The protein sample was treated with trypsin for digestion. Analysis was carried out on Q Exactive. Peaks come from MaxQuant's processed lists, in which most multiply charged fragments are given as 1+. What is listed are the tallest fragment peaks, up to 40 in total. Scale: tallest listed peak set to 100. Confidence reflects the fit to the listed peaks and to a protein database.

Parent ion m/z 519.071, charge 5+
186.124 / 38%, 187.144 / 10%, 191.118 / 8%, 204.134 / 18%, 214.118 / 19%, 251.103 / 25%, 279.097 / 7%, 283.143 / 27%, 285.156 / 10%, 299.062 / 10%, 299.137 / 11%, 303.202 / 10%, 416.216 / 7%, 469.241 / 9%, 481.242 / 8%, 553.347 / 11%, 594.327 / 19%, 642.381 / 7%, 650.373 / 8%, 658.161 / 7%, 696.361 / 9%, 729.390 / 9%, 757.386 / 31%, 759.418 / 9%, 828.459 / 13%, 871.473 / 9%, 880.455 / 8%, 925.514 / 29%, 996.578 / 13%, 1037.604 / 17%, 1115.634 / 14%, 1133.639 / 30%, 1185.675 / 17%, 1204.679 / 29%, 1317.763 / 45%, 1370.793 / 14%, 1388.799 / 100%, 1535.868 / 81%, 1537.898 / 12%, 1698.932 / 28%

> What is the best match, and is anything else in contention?
NVATTQDYYFALAHTVKDHLVGK [0.99]

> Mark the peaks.
1388.799	y13
1535.868	y14
1317.763	y12
186.124	a2
1133.639	y10
1204.679	y11
1698.932	y15
251.103	internal DY-CO
214.118	b2
594.327	y11-NH3^2+
204.134	y2
1115.634	y10-H2O
1370.793	y13-H2O
996.578	y9
553.347	y5
285.156	b3
303.202	y3
469.241	b5-H2O
279.097	internal DY

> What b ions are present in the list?
b2 and b3.

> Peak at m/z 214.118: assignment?
You are looking at b2 at m/z 214.118, which corresponds to the first 2 residues (NV), charge 1+.

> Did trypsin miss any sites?
1, on the C-terminal side of K17.

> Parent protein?
Alpha-1,4 glucan phosphorylase (NEMVEDRAFT_v1g246875, A7SR65), residues 46 to 68.